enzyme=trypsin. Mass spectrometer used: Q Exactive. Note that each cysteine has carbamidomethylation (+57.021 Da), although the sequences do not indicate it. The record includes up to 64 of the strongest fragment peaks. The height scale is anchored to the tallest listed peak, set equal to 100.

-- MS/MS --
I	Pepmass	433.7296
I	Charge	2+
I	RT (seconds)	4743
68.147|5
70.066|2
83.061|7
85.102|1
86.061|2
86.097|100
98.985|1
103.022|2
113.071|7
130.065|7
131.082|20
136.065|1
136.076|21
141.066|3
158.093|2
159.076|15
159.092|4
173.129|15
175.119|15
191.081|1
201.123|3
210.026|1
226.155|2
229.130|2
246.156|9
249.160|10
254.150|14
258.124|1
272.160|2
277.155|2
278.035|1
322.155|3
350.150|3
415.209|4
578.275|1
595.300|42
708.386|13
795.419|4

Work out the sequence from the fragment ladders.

The precursor appears at m/z 433.7296 with charge 2+; its neutral mass is 865.445 Da.

y ladder (C-terminus first), start = water + proton (19.018):
y1 175.119: +156.101 = R
y2 246.156: +71.037 = A
y4 595.300: +349.144 = a gap (could be W + Y, in either order)
y5 708.386: +113.086 = L/I
y6 795.419: +87.033 = S
Intact peptide (MH+) less the final y ion: 71.03 = A

Reading from the N-terminal end, the b series starts at a proton (1.007):
b2 159.076: +158.069 = a gap (could be A + S, or G + T, in either order)
b3 272.160: +113.084 = L/I

These steps get as far as ASL<349.144>AR, leaving the gaps open. Each L may be isoleucine.

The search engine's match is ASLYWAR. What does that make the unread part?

349.144: YW, 349.143 by calculation
Its calculated mass is 865.445 Da, and the precursor gives 865.445.

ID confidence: 98%
Fragment annotation:
86.097  Imm-L/I
131.082  a2
136.076  Imm-Y
141.066  b2-H2O
158.093  y1-NH3
159.076  b2
159.092  Imm-W
173.129  int. SL-CO
175.119  y1
201.123  int. SL
229.130  y2-NH3
246.156  y2
249.160  int. LY-CO
254.150  b3-H2O
258.124  int. WA
272.160  b3
277.155  int. LY
322.155  int. YW-CO
350.150  int. YW
415.209  y3-NH3
578.275  y4-NH3
595.300  y4
708.386  y5
795.419  y6